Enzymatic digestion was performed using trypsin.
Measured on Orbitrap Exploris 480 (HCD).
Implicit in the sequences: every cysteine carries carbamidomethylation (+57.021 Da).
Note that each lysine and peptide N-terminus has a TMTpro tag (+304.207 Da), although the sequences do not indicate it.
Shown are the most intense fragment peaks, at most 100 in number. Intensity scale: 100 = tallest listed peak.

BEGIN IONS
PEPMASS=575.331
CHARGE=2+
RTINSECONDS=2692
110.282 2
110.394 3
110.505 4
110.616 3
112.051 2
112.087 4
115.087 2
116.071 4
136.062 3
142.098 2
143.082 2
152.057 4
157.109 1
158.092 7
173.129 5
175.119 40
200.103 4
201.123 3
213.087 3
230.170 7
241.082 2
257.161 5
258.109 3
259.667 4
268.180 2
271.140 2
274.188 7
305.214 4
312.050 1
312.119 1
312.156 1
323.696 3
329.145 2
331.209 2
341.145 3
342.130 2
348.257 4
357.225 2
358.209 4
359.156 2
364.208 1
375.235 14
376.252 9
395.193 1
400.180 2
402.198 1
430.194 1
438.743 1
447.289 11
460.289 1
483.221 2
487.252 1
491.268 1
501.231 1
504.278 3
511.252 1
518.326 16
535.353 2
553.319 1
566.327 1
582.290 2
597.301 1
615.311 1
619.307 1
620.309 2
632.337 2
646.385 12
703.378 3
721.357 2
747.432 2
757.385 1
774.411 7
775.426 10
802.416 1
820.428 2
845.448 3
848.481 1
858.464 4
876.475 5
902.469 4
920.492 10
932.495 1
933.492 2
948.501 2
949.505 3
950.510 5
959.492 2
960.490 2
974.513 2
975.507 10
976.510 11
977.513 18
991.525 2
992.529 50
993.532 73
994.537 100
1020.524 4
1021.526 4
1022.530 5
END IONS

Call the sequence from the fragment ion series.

The precursor sits at m/z 575.331 with charge 2+, so the neutral mass is 1148.647 Da.

y ions, from the C-terminus, starting at water plus a proton (19.018):
y1 175.119: +156.101 = R
y2 274.188: +99.069 = V
y3 375.235: +101.047 = T
y4 504.278: +129.043 = E
y5 632.337: +128.059 = Q
y6 703.378: +71.041 = A
y7 774.411: +71.033 = A
MH+ - last y ion: 375.24 = A with the terminal +304.21

b ions in order from the N-terminus, measured from a proton (1.007):
b1 376.252: +375.245 = A with the terminal +304.21
b2 447.289: +71.037 = A
b3 518.326: +71.037 = A
b4 646.385: +128.059 = Q
b5 775.426: +129.041 = E
b6 876.475: +101.049 = T
MH+ minus water minus the last b ion: 255.17 = a gap (could be R + V, in either order)

The peptide in the match is AAAQETVR, at 1148.647 Da by calculation.

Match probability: 0.99
Marked peaks: 112.087 = imm. R-NH3 | 157.109 = y1-H2O | 158.092 = y1-NH3 | 175.119 = y1 | 257.161 = y2-NH3 | 271.140 = internal AAQ | 274.188 = y2 | 305.214 = cleaved tag | 329.145 = internal AQE | 341.145 = internal QET-H2O | 348.257 = a1 | 357.225 = y3-H2O | 358.209 = y3-NH3 | 359.156 = internal QET | 375.235 = y3 | 376.252 = b1 | 400.180 = internal AAQE | 430.194 = internal AQET | 447.289 = b2 | 487.252 = y4-NH3 | 504.278 = y4 | 518.326 = b3 | 566.327 = parent-H2O^2 | 615.311 = y5-NH3 | 632.337 = y5 | 646.385 = b4 | 703.378 = y6 | 747.432 = a5 | 757.385 = y7-NH3 | 774.411 = y7 | 775.426 = b5 | 848.481 = a6 | 858.464 = b6-H2O | 876.475 = b6